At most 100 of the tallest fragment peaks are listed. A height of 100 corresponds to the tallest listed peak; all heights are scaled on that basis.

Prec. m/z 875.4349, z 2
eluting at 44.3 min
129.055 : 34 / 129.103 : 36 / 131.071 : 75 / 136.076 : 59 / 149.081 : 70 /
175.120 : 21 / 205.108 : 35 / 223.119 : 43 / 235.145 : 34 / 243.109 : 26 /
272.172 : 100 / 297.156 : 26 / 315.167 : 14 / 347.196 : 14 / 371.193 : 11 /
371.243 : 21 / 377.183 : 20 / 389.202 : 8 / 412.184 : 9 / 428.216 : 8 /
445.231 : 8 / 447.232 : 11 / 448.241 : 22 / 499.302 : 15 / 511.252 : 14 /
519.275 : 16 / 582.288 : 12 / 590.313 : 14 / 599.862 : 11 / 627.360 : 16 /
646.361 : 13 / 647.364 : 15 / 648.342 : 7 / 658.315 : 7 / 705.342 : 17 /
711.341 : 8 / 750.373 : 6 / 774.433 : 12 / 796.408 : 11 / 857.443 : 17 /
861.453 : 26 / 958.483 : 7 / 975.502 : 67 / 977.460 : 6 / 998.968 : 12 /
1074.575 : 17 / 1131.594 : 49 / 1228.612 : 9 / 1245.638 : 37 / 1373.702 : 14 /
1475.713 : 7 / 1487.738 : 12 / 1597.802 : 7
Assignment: YVNQNGVNSFQQVPR
Match probability: 99%
Modified residues: none; Mass error: -2.4 ppm; Backbone bonds with an ion: 13 of 14; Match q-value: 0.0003; Protein match: CUGBP Elav-like family member 1 (PF3D7_1359400, Q8IDB7); Protein positions: 455-469; Organism: Plasmodium falciparum; Precursor neutral mass: 1748.855 Da; Residues the ladder does not order: Y1-V2
Peak identities: 175.120 is y(1); 272.172 is y(2); 371.243 is y(3); 499.302 is y(4); 627.360 is y(5); 774.433 is y(6); 861.453 is y(7); 975.502 is y(8); 1074.575 is y(9); 1131.594 is y(10); 1245.638 is y(11); 1373.702 is y(12); 1487.738 is y(13); 377.183 is b(3); 958.483 is y(8)-NH3; 1228.612 is y(11)-NH3; 235.145 is a(2); 243.109 is int. NQ; 136.076 is immonium Y

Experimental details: Species of origin: Plasmodium falciparum 3D7. Experimental condition: strain: 3D7. Cleaved with trypsin. The measurements used Q Exactive HF-X as the mass spectrometer and HCD for fragmentation.